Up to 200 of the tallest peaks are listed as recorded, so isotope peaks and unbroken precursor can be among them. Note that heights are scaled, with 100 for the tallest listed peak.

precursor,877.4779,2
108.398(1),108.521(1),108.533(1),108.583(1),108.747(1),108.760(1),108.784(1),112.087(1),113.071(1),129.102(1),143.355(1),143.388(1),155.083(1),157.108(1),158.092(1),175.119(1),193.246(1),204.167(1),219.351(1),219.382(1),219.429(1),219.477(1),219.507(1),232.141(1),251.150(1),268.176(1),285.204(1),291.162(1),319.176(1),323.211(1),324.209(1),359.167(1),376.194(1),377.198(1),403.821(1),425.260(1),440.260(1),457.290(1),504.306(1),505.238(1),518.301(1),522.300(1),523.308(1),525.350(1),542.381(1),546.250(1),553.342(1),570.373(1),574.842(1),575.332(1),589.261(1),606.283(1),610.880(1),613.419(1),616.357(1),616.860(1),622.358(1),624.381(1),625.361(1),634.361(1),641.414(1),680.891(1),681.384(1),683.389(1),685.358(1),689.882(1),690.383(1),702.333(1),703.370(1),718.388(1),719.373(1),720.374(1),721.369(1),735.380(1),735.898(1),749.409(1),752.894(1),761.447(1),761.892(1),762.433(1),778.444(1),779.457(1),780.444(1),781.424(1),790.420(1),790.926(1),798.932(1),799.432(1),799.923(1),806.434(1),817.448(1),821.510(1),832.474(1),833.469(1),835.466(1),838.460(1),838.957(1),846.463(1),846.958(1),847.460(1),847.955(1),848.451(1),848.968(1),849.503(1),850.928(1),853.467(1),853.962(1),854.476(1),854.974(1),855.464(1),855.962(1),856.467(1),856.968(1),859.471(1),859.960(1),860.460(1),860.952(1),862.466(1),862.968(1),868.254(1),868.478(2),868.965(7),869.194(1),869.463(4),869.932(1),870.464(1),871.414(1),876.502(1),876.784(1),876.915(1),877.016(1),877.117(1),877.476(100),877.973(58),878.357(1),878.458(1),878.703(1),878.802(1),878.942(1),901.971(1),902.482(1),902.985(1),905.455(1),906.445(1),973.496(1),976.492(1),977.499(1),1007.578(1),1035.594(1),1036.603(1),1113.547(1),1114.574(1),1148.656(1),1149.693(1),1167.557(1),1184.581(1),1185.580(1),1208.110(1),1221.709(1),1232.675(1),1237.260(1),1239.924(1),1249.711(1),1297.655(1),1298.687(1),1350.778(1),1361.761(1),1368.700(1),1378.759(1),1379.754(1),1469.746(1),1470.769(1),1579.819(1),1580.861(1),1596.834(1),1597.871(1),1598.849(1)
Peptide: RKTAIAHAWLTEGSGR
Match confidence: 0.99
Close rivals: -
Elemental formula: C76H124N26O22
Calculated mass: 1752.9383 Da
Precursor mass error: +1.7 ppm
Intensity explained: 91%
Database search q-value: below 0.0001
From protein: Small ribosomal subunit protein uS9 (rpsI, B2URH5)
Location: 13-28
Ion assignments:
175.119  y1
232.141  y2
319.176  y3
376.194  y4
505.238  y5
606.283  y6
719.373  y7
905.455  y8
976.492  y9
1113.547  y10
1184.581  y11
1297.655  y12
1368.700  y13
1469.746  y14
735.380  y14(2+)
1597.871  y15
799.432  y15(2+)
285.204  b2
457.290  b4
570.373  b5
641.414  b6
849.503  b8
425.260  b8(2+)
1035.594  b9
518.301  b9(2+)
1148.656  b10
574.842  b10(2+)
1249.711  b11
625.361  b11(2+)
1378.759  b12
689.882  b12(2+)
718.388  b13(2+)
1579.819  b15
790.420  b15(2+)
157.108  y1-H2O
158.092  y1-NH3
359.167  y4-NH3
589.261  y6-NH3
702.333  y7-NH3
1167.557  y11-NH3
268.176  b2-NH3
440.260  b4-NH3
553.342  b5-NH3
624.381  b6-NH3
761.447  b7-NH3
832.474  b8-NH3
1232.675  b11-NH3
616.357  b11-H2O(2+)
680.891  b12-H2O(2+)
752.894  b14-H2O(2+)
781.424  b15-H2O(2+)
542.381  a5
613.419  a6
821.510  a8
868.478  p-H2O(2+)
868.965  p-NH3(2+)
877.476  p(2+)
112.087  immonium R-NH3
377.198  y4 M+1
616.860  b11-H2O(2+) M+1
690.383  b12(2+) M+1
720.374  y7 M+1
790.926  b15(2+) M+1
869.463  p-NH3(2+) M+1
877.973  p(2+) M+1
977.499  y9 M+1
1036.603  b9 M+1
1185.580  y11 M+1
1379.754  b12 M+1

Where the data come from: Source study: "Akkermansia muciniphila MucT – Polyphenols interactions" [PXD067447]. Species: Akkermansia muciniphila ATCC BAA-835. Sample conditions: strain: MucT (ATCC BAA-835); material: cells; medium: basal medium; treatment: vehicle control; time: 12 h. Enzyme: trypsin. Acquired on Orbitrap Exploris 480 with HCD.